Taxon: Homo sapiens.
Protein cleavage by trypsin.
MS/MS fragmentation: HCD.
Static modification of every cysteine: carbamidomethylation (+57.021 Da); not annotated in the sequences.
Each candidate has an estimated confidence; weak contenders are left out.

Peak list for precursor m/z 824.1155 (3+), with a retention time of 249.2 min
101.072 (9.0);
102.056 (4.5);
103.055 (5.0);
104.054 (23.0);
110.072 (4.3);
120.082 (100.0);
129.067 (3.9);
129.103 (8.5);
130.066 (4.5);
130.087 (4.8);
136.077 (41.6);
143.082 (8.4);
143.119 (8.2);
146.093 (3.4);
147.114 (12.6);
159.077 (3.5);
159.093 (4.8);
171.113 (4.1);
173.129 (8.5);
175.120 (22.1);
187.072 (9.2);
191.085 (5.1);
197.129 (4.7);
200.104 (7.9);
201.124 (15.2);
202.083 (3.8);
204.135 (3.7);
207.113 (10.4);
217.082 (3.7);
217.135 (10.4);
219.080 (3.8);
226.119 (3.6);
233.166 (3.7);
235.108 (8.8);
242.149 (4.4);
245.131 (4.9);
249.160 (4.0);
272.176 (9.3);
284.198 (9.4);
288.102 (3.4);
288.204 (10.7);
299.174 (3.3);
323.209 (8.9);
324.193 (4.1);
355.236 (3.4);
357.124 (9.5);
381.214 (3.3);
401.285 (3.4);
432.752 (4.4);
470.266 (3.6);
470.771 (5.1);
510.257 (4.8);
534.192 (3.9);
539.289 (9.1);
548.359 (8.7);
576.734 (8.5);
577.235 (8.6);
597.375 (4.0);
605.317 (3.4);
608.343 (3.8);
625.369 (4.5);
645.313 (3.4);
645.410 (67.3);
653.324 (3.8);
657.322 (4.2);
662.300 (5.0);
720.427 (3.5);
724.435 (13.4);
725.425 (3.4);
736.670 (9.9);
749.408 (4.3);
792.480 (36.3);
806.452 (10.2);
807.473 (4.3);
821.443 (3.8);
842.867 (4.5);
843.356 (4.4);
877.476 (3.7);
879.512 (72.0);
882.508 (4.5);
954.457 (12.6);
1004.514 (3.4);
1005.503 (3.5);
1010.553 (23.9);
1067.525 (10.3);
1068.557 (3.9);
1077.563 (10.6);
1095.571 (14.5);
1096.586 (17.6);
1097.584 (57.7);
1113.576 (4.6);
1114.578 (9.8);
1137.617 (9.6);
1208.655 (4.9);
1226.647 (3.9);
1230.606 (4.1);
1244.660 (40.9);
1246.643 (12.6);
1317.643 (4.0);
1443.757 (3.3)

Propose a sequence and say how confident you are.
LGLANGVVSAGSSIFSMSFPFLIR
Estimated confidence: 0.99

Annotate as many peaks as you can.
m/z 101.072: int AG-CO
m/z 104.054: Imm-M
m/z 120.082: Imm-F
m/z 129.067: int AG
m/z 143.119: a(2)
m/z 159.077: int SA
m/z 171.113: b(2)
m/z 173.129: int SI-CO
m/z 175.120: y(1)
m/z 191.085: int SM-CO
m/z 201.124: int SI
m/z 207.113: int FS-CO
m/z 217.135: int FP-CO
m/z 219.080: int SM
m/z 235.108: int FS
m/z 242.149: int GLA
m/z 245.131: int FP
m/z 284.198: b(3)
m/z 288.204: y(2)
m/z 299.174: int LAN
m/z 323.209: y(5)++
m/z 355.236: b(4)
m/z 401.285: y(3)
m/z 548.359: y(4)
m/z 597.375: a(7)
m/z 608.343: b(7)-NH3
m/z 625.369: b(7)
m/z 645.410: y(5)
m/z 724.435: b(8)
m/z 792.480: y(6)
m/z 879.512: y(7)
m/z 882.508: b(10)
m/z 1010.553: y(8)
m/z 1097.584: y(9)
m/z 1226.647: y(10)-H2O
m/z 1244.660: y(10)
m/z 1443.757: b(16)-NH3

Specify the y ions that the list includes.
y1, y2, y3, y4, y5, y6, y7, y8, y9 and y10.

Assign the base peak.
You are looking at Imm-F at m/z 120.082, which corresponds to the immonium ion of phenylalanine.